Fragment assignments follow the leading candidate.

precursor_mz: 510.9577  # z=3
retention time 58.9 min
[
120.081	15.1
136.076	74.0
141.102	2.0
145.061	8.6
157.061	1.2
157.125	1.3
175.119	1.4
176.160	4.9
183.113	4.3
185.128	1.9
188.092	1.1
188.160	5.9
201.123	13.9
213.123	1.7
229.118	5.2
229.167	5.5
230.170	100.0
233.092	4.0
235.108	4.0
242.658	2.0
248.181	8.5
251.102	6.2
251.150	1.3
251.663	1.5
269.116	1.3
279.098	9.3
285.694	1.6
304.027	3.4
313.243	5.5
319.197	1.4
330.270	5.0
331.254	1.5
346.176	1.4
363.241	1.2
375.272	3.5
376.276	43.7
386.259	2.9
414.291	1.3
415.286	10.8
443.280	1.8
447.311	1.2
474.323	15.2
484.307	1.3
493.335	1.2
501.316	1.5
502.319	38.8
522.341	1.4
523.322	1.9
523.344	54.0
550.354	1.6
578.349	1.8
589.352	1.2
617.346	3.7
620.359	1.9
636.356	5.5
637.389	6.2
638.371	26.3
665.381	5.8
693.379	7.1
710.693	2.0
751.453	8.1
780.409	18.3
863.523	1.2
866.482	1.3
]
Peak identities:
ion	m/z
y1 +K(+229.16)	376.276
y2 +F	523.344
y3 +D	638.371
y4 +L	751.453
y5 +D	866.482
b2 +SG	145.061
b3 +K(+229.16)	502.319
b3++	251.663
b4 +Y	665.381
b5 +D	780.409
y3-H2O	620.359
b3-H2O	484.307
b3-H2O++	242.658
a3	474.323
a4	637.389
internal DL-CO	201.123
internal DL	229.118
internal YD-CO	251.102
internal YD	279.098
internal GK(+229.16)	415.286
internal GK(+229.16)Y	578.349
internal K(+229.16)YD	636.356
internal GK(+229.16)YD	693.379
Imm-F	120.081
Imm-Y	136.076
whole tag	230.170
Suggested sequence: SGK(+229.16)YDLDFK(+229.16)
Estimated probability: 99%
Modified residues: a TMT 6/10/11-plex tag on K3 and a TMT 6/10/11-plex tag on K9; Elemental formula: C65[13C]8H113N13[15N]2O20; Calculated mass: 1529.8495 Da; Error: +1.1 ppm; Matched intensity: 83%; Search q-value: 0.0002

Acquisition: Species of origin: Mus musculus. Experimental condition: material: liver. Cleaved with trypsin. The measurements were made on Q Exactive HF.